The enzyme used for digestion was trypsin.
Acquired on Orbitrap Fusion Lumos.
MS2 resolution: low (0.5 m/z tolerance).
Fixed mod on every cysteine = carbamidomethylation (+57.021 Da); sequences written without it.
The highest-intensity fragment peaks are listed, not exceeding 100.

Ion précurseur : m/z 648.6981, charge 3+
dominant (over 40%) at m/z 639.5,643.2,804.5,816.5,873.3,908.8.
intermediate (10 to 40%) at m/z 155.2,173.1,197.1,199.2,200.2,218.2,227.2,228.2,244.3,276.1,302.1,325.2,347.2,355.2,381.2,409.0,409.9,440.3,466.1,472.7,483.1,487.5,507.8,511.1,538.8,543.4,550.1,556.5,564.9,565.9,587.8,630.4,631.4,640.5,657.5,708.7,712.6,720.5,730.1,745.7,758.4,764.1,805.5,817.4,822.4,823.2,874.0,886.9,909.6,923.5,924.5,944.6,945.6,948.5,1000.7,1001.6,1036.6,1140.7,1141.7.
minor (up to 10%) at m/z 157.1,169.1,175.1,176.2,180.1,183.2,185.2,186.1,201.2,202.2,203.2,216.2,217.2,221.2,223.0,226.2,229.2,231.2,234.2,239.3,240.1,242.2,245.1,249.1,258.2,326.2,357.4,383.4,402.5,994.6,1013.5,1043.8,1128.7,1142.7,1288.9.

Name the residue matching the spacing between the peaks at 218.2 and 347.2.
The spacing of 129.0 matches glutamate (E), whose residue mass is 129.0.

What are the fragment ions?
* 218.2 = y2
* 347.2 = y3
* 816.5 = y8
* 409.0 = y8^2
* 944.6 = y9
* 1043.8 = y10
* 1140.7 = y11
* 381.2 = y11^3
* 708.7 = y13^2
* 822.4 = y15^2
* 873.3 = y16^2
* 908.8 = y17^2
* 657.5 = b6
* 804.5 = b7
* 1000.7 = b9
* 1128.7 = b10
* 564.9 = b10^2
* 712.6 = b13^2
* 183.2 = b2-17
* 472.7 = y9^2 or y13^3
* 805.5 = b7 13C
* 817.4 = y8 13C
* 945.6 = y9 13C
* 1001.6 = b9 13C
* 1141.7 = y11 13C

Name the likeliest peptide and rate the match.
{"KATEVQFPVKPVVSSEAK": 0.99}

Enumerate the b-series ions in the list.
b6, b7, b9, b10 and b13.

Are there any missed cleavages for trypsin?
The enzyme failed to cut after K1, giving a count of 1.